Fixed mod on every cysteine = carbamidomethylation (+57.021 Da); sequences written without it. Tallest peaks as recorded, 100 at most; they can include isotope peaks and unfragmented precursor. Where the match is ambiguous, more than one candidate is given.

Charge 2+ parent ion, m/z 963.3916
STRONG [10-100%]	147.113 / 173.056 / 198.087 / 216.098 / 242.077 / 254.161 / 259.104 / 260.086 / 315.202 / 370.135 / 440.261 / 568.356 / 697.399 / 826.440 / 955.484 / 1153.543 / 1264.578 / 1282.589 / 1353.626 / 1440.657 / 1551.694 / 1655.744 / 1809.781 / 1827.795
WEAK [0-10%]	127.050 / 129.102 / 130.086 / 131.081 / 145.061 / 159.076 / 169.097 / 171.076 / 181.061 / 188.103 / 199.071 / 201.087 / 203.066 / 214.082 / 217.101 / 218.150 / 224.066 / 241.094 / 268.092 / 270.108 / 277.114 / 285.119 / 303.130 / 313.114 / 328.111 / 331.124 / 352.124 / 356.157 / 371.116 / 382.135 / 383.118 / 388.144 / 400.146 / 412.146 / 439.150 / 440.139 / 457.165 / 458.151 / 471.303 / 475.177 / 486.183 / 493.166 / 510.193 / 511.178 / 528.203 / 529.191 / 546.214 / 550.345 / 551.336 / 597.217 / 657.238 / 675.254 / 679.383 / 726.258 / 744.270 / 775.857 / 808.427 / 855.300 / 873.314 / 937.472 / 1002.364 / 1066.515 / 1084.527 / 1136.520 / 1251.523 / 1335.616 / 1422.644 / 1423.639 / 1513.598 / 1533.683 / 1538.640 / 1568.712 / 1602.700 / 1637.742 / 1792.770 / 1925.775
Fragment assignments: 147.113 y(1) +K, 218.150 y(2) +A, 315.202 y(3) +P, 471.303 y(4) +R, 568.356 y(5) +P, 697.399 y(6) +E, 826.440 y(7) +E, 955.484 y(8) +E, 1084.527 y(9) +E, 1251.523 y(10) +S[Phospho], 1538.640 y(13) +SAE, 173.056 b(2) +GD, 260.086 b(3) +S, 388.144 b(4) +Q, 475.177 b(5) +S, 546.214 b(6) +A, 675.254 b(7) +E, 129.102 y(1)-18, 130.086 y(1)-17, 679.383 y(6)-18, 808.427 y(7)-18, 937.472 y(8)-18, 1066.515 y(9)-18, 1153.543 y(10)-98, 1282.589 y(11)-98, 1353.626 y(12)-98, 1440.657 y(13)-98, 1568.712 y(14)-98, 1655.744 y(15)-98, 242.077 b(3)-18, 370.135 b(4)-18, 371.116 b(4)-17, 457.165 b(5)-18, 458.151 b(5)-17, 528.203 b(6)-18, 529.191 b(6)-17, 873.314 b(9)-98, 1002.364 b(10)-98, 1513.598 b(14)-98, 145.061 a(2), 1925.775 precursor, 131.081 SA-28 internal, 159.076 SA internal, 169.097 PA internal, 188.103 SQ-28 internal, 198.087 SQ-18 internal, 201.087 AE internal, 203.066 DS internal, 216.098 SQ internal, 254.161 PR internal, 285.119 SQS-18 internal, 303.130 SQS internal, 313.114 DSQ-18 internal, 331.124 DSQ internal, 217.101 SQ internal M+1
Top candidate: GDSQSAES[Phospho]EEEEPRPAK
Assignment confidence: 99%
Alternative assignments: none found
Formula: C73H117N22O37P
Matched intensity: 69%
Cleavages seen: 15 of 16
Neutral mass: 1924.769 Da
Residues whose order the peaks leave open: G1-D2

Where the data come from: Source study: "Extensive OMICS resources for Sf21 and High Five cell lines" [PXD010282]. Species in the dataset: Spodoptera frugiperda and Trichoplusia ni. Proteins were proteolysed with trypsin. These are deconvoluted peaks, so an ion of higher charge, the precursor included, can appear at its 1+ m/z.